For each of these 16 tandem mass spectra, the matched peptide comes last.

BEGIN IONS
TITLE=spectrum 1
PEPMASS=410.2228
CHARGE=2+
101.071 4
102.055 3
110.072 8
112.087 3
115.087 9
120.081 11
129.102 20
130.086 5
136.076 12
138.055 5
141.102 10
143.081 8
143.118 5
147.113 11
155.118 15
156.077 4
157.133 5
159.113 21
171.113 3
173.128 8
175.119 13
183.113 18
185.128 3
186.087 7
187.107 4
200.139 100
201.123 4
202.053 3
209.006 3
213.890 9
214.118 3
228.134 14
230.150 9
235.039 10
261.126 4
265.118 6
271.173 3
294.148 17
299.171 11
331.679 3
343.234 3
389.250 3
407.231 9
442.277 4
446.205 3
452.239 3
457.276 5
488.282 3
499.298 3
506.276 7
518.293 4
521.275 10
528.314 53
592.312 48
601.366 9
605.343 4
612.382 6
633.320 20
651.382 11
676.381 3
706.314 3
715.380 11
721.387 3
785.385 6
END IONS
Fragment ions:
- y1, 147.113
- y2, 294.148
- y3, 407.231
- y4, 521.275
- y5, 592.312
- b2, 228.134
- b3, 299.171
- y1-H2O, 129.102
- y1-NH3, 130.086
- y2-CH4SO, 230.150
- y3-CH4SO, 343.234
- y4-CH4SO, 457.276
- y5-CH4SO, 528.314
- a2, 200.139
- a3, 271.173
- int(ANIM[+15.9949]), 446.205
Peptide candidates: {"NIANIM[+15.9949]K": "firm, 98%"}
Calculated mass: 818.4320 Da
Error: -1.2 ppm
Share of listed intensity explained: 49%
Bonds covered: 5 of 6
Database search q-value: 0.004

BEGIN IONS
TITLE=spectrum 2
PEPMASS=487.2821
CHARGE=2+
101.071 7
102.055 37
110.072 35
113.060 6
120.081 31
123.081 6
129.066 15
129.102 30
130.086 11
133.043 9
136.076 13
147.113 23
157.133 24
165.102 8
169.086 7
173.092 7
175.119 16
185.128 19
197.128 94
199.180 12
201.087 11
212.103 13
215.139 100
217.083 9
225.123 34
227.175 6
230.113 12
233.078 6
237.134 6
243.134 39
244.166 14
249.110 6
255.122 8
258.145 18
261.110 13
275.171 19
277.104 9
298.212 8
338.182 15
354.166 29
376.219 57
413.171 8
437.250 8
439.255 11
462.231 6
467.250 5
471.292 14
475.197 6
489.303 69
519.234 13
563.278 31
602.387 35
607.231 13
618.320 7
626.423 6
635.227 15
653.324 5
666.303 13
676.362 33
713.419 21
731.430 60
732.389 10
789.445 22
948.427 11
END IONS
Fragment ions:
- y1, 147.113
- y2, 275.171
- y3, 376.219
- y4, 489.303
- y5, 602.387
- y6, 731.430
- b2, 243.134
- y1-H2O, 129.102
- y1-NH3, 130.086
- y2-NH3, 258.145
- y4-H2O, 471.292
- y6-H2O, 713.419
- b2-H2O, 225.123
- b3-H2O, 354.166
- b4-H2O, 467.250
- a1, 102.055
- a2, 215.139
- int(IL-CO), 199.180
- int(TQ-H2O), 212.103
- int(IL), 227.175
- int(TQ), 230.113
- imm(Q), 101.071
Peptide candidates: {"EIEILTQK": "firm, 99%"}
Calculated mass: 972.5492 Da
Error: +0.5 ppm
Share of listed intensity explained: 52%
Bonds covered: 6 of 7
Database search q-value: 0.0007

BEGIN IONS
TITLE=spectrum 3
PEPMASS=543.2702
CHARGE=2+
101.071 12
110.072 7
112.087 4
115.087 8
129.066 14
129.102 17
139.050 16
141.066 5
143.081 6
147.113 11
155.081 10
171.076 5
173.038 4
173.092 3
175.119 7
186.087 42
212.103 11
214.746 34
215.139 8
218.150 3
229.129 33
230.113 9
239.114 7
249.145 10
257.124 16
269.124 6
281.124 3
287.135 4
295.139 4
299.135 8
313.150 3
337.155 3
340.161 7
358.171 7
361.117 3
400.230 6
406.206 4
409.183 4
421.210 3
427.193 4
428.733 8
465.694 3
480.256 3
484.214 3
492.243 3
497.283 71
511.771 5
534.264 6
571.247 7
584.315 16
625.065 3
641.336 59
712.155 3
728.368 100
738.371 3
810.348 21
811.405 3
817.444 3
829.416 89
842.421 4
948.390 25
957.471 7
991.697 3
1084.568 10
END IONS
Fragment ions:
- y1, 175.119
- y4, 400.230
- y5, 497.283
- y6, 584.315
- y7, 641.336
- y8, 728.368
- y9, 829.416
- y11, 957.471
- b2, 129.066
- b3, 186.087
- b4, 257.124
- b5, 358.171
- y5-NH3, 480.256
- y9-H2O, 811.405
- y9-H2O 2+, 406.206
- b4-H2O, 239.114
- b5-H2O, 340.161
- b6-H2O, 427.193
- b7-H2O, 484.214
- b8-H2O, 571.247
- a2, 101.071
- a4, 229.129
- p-H2O 2+, 534.264
- int(AT-H2O), 155.081
- int(AT), 173.092
- int(GAT-H2O), 212.103
- int(GAT), 230.113
- imm(R-NH3), 112.087
Peptide candidates: {"GAGATSGSPPAGR": "firm, 99%"}
Calculated mass: 1084.5261 Da
Error: -0.3 ppm
Share of listed intensity explained: 68%
Bonds covered: 9 of 12
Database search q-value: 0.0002

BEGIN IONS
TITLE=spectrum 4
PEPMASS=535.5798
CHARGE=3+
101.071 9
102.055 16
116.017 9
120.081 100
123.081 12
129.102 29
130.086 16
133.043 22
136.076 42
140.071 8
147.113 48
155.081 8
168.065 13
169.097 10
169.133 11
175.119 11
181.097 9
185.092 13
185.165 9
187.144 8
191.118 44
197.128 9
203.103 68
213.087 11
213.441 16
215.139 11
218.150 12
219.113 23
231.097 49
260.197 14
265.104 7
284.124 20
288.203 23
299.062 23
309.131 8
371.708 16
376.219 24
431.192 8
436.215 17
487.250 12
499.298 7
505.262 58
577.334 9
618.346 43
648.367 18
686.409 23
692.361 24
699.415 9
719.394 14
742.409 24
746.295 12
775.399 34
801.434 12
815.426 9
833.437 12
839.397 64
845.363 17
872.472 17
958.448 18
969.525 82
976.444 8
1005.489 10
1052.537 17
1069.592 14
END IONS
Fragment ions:
- y1, 147.113
- y2, 218.150
- y4, 376.219
- y5, 505.262
- y6, 618.346
- y7, 719.394
- y8, 833.437
- b2, 219.113
- y1-H2O, 129.102
- y1-NH3, 130.086
- y5-H2O, 487.250
- y8-H2O, 815.426
- y9-NH3, 976.444
- b4-H2O, 431.192
- a2, 191.118
- imm(E), 102.055
- imm(F), 120.081
- imm(C(cam)), 133.043
- imm(Y), 136.076
Peptide candidates: {"FATEYC[+57.0215]NTIEGTAK": "firm, 99%"}
Calculated mass: 1603.7188 Da
Error: -0.8 ppm
Share of listed intensity explained: 39%
Bonds covered: 8 of 13
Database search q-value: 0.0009

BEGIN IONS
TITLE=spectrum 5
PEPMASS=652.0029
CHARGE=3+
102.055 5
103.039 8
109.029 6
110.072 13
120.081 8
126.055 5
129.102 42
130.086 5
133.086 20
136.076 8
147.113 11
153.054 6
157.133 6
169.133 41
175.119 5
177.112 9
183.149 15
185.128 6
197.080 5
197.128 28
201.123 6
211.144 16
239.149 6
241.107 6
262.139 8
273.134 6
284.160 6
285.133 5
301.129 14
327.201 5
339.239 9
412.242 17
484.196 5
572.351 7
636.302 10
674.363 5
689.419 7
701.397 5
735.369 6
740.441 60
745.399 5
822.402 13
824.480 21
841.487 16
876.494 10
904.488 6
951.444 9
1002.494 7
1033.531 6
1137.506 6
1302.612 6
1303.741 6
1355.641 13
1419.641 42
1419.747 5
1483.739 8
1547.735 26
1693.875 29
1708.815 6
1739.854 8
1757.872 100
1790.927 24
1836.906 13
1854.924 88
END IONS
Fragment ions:
- y1, 147.113
- y2, 262.139
- y5, 636.302
- y6, 735.369
- y7, 822.402
- y8, 951.444
- y10, 1137.506
- y13, 1419.641
- y14, 1547.735
- y16, 1757.872
- y17, 1854.924
- b2, 197.128
- y1-H2O, 129.102
- y1-NH3, 130.086
- y13-CH4SO, 1355.641
- y14-CH4SO, 1483.739
- y16-CH4SO, 1693.875
- y16-H2O, 1739.854
- y17-CH4SO, 1790.927
- y17-H2O, 1836.906
- a2, 169.133
- int(PI-CO), 183.149
- int(PI), 211.144
- int(PIK), 339.239
- imm(E), 102.055
Peptide candidates: {"VPPIKPNAGEESVM[+15.9949]NLDK": "firm, 99%"}
Calculated mass: 1952.9877 Da
Error: -0.4 ppm
Share of listed intensity explained: 61%
Bonds covered: 11 of 17
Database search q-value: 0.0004

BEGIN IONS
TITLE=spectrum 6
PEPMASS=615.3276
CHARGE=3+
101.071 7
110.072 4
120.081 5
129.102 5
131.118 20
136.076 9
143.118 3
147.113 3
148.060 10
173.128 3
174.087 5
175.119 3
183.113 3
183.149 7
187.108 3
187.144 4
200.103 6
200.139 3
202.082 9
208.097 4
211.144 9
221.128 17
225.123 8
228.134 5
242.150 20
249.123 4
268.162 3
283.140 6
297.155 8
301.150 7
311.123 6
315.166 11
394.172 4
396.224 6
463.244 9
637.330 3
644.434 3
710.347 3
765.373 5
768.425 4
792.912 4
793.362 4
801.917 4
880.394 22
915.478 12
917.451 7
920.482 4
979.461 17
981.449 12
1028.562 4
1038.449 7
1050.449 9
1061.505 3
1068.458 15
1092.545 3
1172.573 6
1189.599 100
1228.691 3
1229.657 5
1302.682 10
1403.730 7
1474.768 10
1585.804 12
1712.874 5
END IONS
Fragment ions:
- y1, 147.113
- y3, 463.244
- y6, 793.362
- y7, 880.394
- y8, 979.461
- y9, 1092.545
- y10, 1189.599
- y11, 1302.682
- y12, 1403.730
- y13, 1474.768
- y14 2+, 801.917
- b2, 242.150
- y1-H2O, 129.102
- y10-NH3, 1172.573
- y14-NH3, 1585.804
- y14-H2O 2+, 792.912
- y15-H2O, 1712.874
- b2-NH3, 225.123
- int(SN-CO), 174.087
- int(LP-CO), 183.149
- int(VS), 187.108
- int(QA), 200.103
- int(SN), 202.082
- int(LP), 211.144
- int(QAT-H2O), 283.140
- int(QAT), 301.150
- imm(Q), 101.071
Peptide candidates: {"LQQATLPIVSNTDC[+57.0215]RK": "firm, 99%"}
Calculated mass: 1842.9622 Da
Error: -0.7 ppm
Share of listed intensity explained: 57%
Bonds covered: 11 of 15
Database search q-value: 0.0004

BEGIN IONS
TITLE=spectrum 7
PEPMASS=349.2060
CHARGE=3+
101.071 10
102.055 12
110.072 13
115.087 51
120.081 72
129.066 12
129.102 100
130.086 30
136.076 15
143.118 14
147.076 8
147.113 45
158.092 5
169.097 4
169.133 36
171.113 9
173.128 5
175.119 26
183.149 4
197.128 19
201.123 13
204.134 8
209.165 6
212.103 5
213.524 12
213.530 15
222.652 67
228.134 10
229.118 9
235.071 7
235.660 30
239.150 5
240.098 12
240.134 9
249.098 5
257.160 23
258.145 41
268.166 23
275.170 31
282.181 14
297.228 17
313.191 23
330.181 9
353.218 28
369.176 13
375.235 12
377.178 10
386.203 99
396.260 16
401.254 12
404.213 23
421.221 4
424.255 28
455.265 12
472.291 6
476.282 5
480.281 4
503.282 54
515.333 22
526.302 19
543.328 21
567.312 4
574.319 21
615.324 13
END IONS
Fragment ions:
- y1, 147.113
- y2, 275.170
- y3, 404.213
- y4, 503.282
- y5, 574.319
- b4, 472.291
- b5, 543.328
- y1-H2O, 129.102
- y1-NH3, 130.086
- y2-H2O, 257.160
- y2-NH3, 258.145
- y3-H2O, 386.203
- b4-NH3, 455.265
- b4-NH3 2+, 228.134
- b5-NH3, 526.302
- b6-NH3 2+, 313.191
- a5, 515.333
- int(PVA), 268.166
- int(KPVA), 396.260
- imm(Q), 101.071
- imm(E), 102.055
- imm(F), 120.081
Peptide candidates: {"FKPVAVEQK": "firm, 99%"}
Calculated mass: 1044.5968 Da
Error: -0.6 ppm
Share of listed intensity explained: 55%
Bonds covered: 5 of 8
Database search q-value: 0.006

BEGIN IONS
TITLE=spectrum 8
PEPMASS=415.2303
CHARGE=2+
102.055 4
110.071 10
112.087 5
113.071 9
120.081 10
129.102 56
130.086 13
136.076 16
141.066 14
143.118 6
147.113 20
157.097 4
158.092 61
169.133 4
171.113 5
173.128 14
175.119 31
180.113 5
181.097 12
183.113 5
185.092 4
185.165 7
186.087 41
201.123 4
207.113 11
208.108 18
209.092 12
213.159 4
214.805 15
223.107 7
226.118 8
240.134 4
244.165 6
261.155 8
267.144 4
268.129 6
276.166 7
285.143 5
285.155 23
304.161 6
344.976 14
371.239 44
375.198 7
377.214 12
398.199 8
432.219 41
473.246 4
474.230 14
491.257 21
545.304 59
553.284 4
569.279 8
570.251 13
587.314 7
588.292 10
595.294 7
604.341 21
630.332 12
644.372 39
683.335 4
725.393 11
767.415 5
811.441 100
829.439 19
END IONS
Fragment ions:
- y1, 147.113
- y2, 261.155
- y3, 375.198
- y4, 432.219
- y5, 545.304
- y6, 644.372
- b2, 186.087
- b3, 285.155
- y1-H2O, 129.102
- y1-NH3, 130.086
- b3-H2O, 267.144
- b3-NH3, 268.129
- a2, 158.092
Peptide candidates: {"NAVIGNNK": "firm, 99%"}
Calculated mass: 828.4454 Da
Error: +0.8 ppm
Share of listed intensity explained: 38%
Bonds covered: 6 of 7
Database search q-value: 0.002

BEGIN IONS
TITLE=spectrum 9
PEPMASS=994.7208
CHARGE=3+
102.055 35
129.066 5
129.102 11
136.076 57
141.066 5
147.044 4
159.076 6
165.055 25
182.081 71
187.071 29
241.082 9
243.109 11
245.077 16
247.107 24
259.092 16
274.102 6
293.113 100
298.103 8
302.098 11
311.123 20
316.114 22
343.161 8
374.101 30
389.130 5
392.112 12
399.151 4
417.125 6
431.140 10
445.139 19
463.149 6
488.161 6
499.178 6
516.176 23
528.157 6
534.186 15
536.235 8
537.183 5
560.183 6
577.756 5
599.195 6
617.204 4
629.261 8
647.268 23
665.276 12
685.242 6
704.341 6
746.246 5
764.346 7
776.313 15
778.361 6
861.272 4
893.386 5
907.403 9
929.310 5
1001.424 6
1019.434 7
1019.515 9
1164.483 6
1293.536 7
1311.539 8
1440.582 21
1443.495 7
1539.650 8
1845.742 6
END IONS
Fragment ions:
- y1, 182.081
- y2, 311.123
- y14, 1443.495
- b2, 245.077
- b3, 392.112
- b4, 463.149
- b5, 534.186
- b6, 647.268
- b7, 776.313
- b9, 1019.434
- b11, 1311.539
- b12, 1440.582
- b13, 1539.650
- y2-H2O, 293.113
- b3-H2O, 374.101
- b4-CH4SO, 399.151
- b4-H2O, 445.139
- b5-H2O, 516.176
- b6-H2O, 629.261
- b9-H2O, 1001.424
- b10-H2O, 1164.483
- b11-H2O, 1293.536
- a1, 102.055
- int(GA), 129.066
- int(SA-H2O), 141.066
- int(SA), 159.076
- int(AD), 187.071
- int(EE-H2O), 241.082
- int(EE), 259.092
- int(ADS), 274.102
- int(EGE-H2O), 298.103
- int(DGE), 302.098
- int(EGE), 316.114
- int(VGAD), 343.161
- int(DSAD), 389.130
- int(DGED), 417.125
- int(GEDE), 431.140
- int(EKDY), 536.235
- int(DYEE), 537.183
- imm(Y), 136.076
Peptide candidates: {"EDM[+15.9949]AALEKDYEEVGADSADGEDEGEEY": "good, 90%"}
Calculated mass: 2981.1404 Da
Error: +0.1 ppm
Share of listed intensity explained: 78%
Bonds covered: 12 of 26
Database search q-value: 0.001

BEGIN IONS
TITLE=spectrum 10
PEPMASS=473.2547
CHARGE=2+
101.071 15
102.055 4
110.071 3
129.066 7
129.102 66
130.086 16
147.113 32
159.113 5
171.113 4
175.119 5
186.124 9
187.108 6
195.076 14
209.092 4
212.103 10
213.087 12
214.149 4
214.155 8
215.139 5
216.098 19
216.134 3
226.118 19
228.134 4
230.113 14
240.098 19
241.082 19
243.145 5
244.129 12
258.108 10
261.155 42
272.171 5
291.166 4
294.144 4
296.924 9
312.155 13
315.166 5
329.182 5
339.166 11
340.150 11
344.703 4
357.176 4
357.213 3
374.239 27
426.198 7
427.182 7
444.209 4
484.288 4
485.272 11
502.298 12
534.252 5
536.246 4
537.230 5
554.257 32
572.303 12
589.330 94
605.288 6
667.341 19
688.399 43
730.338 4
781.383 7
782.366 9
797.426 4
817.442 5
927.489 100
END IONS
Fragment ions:
- y1, 147.113
- y2, 261.155
- y3, 374.239
- y4, 502.298
- y5, 589.330
- y6, 688.399
- y6 2+, 344.703
- y7, 817.442
- b2, 258.108
- b3, 357.176
- b4, 444.209
- y1-H2O, 129.102
- y1-NH3, 130.086
- y2-H2O, 243.145
- y2-NH3, 244.129
- y3-NH3, 357.213
- y4-H2O, 484.288
- y4-NH3, 485.272
- y5-NH3, 572.303
- b2-H2O, 240.098
- b2-NH3, 241.082
- b3-H2O, 339.166
- b3-NH3, 340.150
- b4-H2O, 426.198
- b4-NH3, 427.182
- b5-H2O, 554.257
- b6-H2O, 667.341
- b7-H2O, 781.383
- b7-NH3, 782.366
- a1, 101.071
- a2, 230.113
- a3, 329.182
- int(VS-CO), 159.113
- int(VS), 187.108
- int(SQ), 216.098
- int(LN), 228.134
- int(VSQ), 315.166
- imm(E), 102.055
Peptide candidates: {"QEVSQLNK": "firm, 99%"}
Calculated mass: 944.4927 Da
Error: +2.3 ppm
Share of listed intensity explained: 70%
Bonds covered: 7 of 7
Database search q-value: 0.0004

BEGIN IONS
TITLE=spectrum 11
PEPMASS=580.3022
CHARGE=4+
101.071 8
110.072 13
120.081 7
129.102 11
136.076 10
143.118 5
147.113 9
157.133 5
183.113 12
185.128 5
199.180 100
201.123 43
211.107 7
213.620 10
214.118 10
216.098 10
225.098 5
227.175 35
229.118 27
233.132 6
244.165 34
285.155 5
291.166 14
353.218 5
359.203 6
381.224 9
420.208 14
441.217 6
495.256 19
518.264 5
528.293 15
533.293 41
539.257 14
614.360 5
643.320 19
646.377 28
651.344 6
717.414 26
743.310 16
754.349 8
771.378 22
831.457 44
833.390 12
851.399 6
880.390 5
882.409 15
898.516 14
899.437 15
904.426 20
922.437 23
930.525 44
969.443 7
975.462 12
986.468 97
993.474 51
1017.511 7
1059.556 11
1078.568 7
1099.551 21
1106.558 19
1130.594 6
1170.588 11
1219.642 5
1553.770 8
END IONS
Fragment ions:
- y1, 147.113
- y2, 244.165
- y3, 381.224
- y4, 528.293
- y5, 643.320
- y6, 771.378
- y7, 899.437
- y8, 986.468
- y9, 1099.551
- y10, 1170.588
- y15, 1553.770
- b2, 227.175
- b13, 1219.642
- y1-H2O, 129.102
- y6-NH3, 754.349
- y7-NH3, 882.409
- y7-H2O 2+, 441.217
- y8-NH3, 969.443
- b11-H2O, 1059.556
- b12-H2O, 1130.594
- a2, 199.180
- int(AI-CO), 157.133
- int(IS-H2O), 183.113
- int(AI), 185.128
- int(IS), 201.123
- int(SQ), 216.098
- int(SH), 225.098
- imm(Q), 101.071
- imm(H), 110.072
- imm(F), 120.081
Peptide candidates: {"IILNSHSPAGSAAISQQDFHPK": "firm, 99%"}
Calculated mass: 2317.1815 Da
Error: -0.8 ppm
Share of listed intensity explained: 51%
Bonds covered: 12 of 21
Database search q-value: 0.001

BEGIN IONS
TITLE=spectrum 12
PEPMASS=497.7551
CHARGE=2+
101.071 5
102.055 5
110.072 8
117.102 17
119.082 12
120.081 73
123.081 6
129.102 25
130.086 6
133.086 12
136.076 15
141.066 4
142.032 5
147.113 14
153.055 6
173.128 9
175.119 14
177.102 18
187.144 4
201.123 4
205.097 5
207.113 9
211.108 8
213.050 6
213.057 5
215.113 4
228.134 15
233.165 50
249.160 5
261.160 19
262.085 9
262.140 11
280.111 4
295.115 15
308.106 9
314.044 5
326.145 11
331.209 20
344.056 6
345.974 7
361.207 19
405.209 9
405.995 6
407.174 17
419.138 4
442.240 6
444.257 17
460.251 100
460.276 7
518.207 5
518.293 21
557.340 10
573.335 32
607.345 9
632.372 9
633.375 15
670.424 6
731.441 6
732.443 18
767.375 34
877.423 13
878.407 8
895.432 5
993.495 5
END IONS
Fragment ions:
- y1, 147.113
- y2, 262.140
- y3, 361.207
- y4, 460.276
- y5, 607.345
- y6, 767.375
- y7, 895.432
- b2, 228.134
- y1-H2O, 129.102
- y1-NH3, 130.086
- y7-H2O, 877.423
- y7-NH3, 878.407
- b2-NH3, 211.108
- b4-NH3, 518.207
- int(C[+57.0215]FV), 407.174
- imm(Q), 101.071
- imm(F), 120.081
Peptide candidates: {"VQC[+57.0215]FVVDK": "firm, 99%"}
Calculated mass: 993.4954 Da
Error: +0.3 ppm
Share of listed intensity explained: 31%
Bonds covered: 7 of 7
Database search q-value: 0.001

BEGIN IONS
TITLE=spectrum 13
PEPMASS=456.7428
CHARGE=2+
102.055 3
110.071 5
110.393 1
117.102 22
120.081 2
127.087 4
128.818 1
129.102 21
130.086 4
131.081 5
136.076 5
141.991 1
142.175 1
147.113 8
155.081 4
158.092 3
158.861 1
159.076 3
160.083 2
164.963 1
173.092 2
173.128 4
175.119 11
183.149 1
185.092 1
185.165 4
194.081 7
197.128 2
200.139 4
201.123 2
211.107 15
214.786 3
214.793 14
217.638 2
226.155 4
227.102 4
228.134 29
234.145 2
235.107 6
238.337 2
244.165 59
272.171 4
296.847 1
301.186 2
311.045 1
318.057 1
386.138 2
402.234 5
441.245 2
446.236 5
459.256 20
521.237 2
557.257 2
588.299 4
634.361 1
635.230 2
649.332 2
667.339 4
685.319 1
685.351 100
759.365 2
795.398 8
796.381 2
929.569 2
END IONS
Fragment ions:
- y1, 147.113
- y2, 234.145
- y4, 402.234
- y5, 459.256
- y6, 588.299
- y7, 685.351
- b2, 228.134
- y1-H2O, 129.102
- y1-NH3, 130.086
- y5-H2O, 441.245
- y7-H2O, 667.339
- y8-H2O, 795.398
- y8-NH3, 796.381
- b2-NH3, 211.107
- a2, 200.139
- int(GP-CO), 127.087
- int(AS-CO), 131.081
- int(GP), 155.081
- int(AS), 159.076
- int(PE), 227.102
- imm(E), 102.055
Peptide candidates: {"VQPEGPASK": "firm, 99%"}
Calculated mass: 911.4712 Da
Error: -0.2 ppm
Share of listed intensity explained: 56%
Bonds covered: 6 of 8
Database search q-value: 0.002

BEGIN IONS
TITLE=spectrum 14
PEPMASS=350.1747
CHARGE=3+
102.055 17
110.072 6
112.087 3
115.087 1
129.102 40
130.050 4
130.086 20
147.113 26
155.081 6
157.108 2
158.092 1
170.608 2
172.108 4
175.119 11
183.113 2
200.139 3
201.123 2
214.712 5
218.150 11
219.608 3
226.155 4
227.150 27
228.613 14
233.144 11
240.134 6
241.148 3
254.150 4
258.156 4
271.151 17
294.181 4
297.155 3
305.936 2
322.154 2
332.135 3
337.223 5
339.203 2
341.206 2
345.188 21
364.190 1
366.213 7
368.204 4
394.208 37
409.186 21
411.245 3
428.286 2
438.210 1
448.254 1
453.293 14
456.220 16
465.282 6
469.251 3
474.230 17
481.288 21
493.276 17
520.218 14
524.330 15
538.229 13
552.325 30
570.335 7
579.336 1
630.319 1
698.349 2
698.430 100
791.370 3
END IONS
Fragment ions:
- y1, 175.119
- y2, 322.154
- y3, 409.186
- y4, 538.229
- y7, 791.370
- y1-H2O, 157.108
- y1-NH3, 158.092
- y2-CH4SO, 258.156
- y3-CH4SO, 345.188
- y4-CH4SO, 474.230
- y4-H2O, 520.218
- y6-CH4SO, 630.319
- b2-H2O, 240.134
- b4-H2O, 394.208
- b5-H2O, 493.276
- a1, 102.055
- int(PGV), 254.150
- imm(R-NH3), 112.087
Peptide candidates: {"EKPGVESM[+15.9949]R": "firm, 99%"}
Calculated mass: 1047.5019 Da
Error: +0.4 ppm
Share of listed intensity explained: 30%
Bonds covered: 5 of 8
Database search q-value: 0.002

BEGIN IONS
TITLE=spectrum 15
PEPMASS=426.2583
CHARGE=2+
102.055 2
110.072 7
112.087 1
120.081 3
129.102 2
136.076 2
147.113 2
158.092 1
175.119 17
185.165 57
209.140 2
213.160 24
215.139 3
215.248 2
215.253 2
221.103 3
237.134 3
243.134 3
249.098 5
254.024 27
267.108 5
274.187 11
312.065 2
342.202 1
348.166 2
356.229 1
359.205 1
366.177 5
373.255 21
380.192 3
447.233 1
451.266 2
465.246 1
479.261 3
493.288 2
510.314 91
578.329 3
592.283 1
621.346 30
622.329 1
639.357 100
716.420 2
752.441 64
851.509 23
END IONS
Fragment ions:
- y1, 175.119
- y2, 274.187
- y3, 373.255
- y4, 510.314
- y5, 639.357
- y6, 752.441
- b2, 213.160
- b3, 342.202
- b4, 479.261
- b5, 578.329
- y1-NH3, 158.092
- y3-NH3, 356.229
- y4-NH3, 493.288
- y5-H2O, 621.346
- y5-NH3, 622.329
- a2, 185.165
- a4, 451.266
- p, 851.509
- int(HV-CO), 209.140
- int(LE-CO), 215.139
- int(HV), 237.134
- int(LE), 243.134
- int(EH-H2O), 249.098
- int(EH), 267.108
- int(EHV-H2O), 348.166
- int(EHV), 366.177
- int(LEH), 380.192
- int(EHVV), 465.246
- imm(E), 102.055
- imm(H), 110.072
- imm(R-NH3), 112.087
Peptide candidates: {"VLEHVVR": "firm, 99%"}
Calculated mass: 850.5025 Da
Error: -0.5 ppm
Share of listed intensity explained: 91%
Bonds covered: 6 of 6
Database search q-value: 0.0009

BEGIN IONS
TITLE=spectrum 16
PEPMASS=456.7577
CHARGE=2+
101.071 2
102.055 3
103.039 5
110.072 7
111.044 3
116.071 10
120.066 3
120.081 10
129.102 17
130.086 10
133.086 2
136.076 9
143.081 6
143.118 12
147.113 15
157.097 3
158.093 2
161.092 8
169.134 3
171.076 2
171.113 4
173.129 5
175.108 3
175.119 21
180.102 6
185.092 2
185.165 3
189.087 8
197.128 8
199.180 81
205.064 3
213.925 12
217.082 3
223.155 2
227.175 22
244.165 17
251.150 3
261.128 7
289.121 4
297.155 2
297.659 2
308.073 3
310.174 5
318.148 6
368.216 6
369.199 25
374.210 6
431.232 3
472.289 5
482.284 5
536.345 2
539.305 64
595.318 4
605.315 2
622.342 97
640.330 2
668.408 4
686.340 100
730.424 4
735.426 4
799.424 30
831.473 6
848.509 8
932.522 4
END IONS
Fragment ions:
- y1, 175.119
- y3, 369.199
- y4, 482.284
- y5, 539.305
- y6, 686.340
- y7, 799.424
- b2, 227.175
- b3, 374.210
- b4, 431.232
- y1-NH3, 158.093
- y6-CH4SO, 622.342
- y7-CH4SO, 735.426
- a2, 199.180
- int(GI-CO), 143.118
- int(GI), 171.113
- int(M[+15.9949]G), 205.064
- int(IM[+15.9949]), 261.128
- int(IM[+15.9949]G), 318.148
- imm(H), 110.072
Peptide candidates: {"LIM[+15.9949]GIGHR": "firm, 99%"}
Calculated mass: 911.5011 Da
Error: -0.3 ppm
Share of listed intensity explained: 67%
Bonds covered: 6 of 7
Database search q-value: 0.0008

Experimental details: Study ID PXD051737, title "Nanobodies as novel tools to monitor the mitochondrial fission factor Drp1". Taxonomy: Homo sapiens. Nanotrap immunoprecipitation from Triton lysates, short SDS-PAGE, Coomassie, in-gel tryptic digestion; Easy-nLC 1200 C18 60 min gradient, Q Exactive HF positive mode top-7 HCD DDA; MaxQuant label-free quantification. The protease here was trypsin. Spectrometer: Q Exactive HF. Fragment peaks have been charge-reduced to 1+ wherever their charge could be determined.